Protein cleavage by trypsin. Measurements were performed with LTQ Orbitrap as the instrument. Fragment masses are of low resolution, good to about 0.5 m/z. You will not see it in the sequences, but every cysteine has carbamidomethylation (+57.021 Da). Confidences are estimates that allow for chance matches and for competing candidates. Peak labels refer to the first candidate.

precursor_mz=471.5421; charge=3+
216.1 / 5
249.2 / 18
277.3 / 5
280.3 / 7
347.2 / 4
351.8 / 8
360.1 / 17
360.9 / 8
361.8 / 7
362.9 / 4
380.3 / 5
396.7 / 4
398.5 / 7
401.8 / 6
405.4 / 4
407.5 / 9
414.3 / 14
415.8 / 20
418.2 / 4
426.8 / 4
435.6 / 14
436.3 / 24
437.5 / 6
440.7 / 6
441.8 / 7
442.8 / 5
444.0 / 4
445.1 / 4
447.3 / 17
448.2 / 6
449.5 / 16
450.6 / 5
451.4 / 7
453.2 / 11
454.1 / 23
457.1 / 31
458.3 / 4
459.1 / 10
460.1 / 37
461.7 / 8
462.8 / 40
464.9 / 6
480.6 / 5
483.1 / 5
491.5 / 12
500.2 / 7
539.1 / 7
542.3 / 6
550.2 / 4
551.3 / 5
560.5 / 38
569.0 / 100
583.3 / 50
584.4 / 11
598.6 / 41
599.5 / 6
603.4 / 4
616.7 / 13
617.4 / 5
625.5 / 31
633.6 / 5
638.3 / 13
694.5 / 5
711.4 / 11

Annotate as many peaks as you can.
a2+ 249.2
b2+ 277.3
b3+ 414.3
b6++ 415.8
y3+ or y6++ 436.3
y7-H2O++ 491.5
b4+ 542.3
y8++ 569.0
y4+ 583.3
y4+ isotope 584.4
y9++ 625.5
y5+ 711.4

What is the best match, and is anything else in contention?
YIHQCQFCEK
Match confidence: 99%

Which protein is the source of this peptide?
Transcriptional activator/repressor MOT3 (MOT3, P54785), residues 344 to 353.

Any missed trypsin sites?
None present.

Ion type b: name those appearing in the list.
b2, b3, b4 and b6.

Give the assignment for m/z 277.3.
The peak at m/z 277.3 is assigned to b2+, which represents the first 2 residues (YI), charge 1+.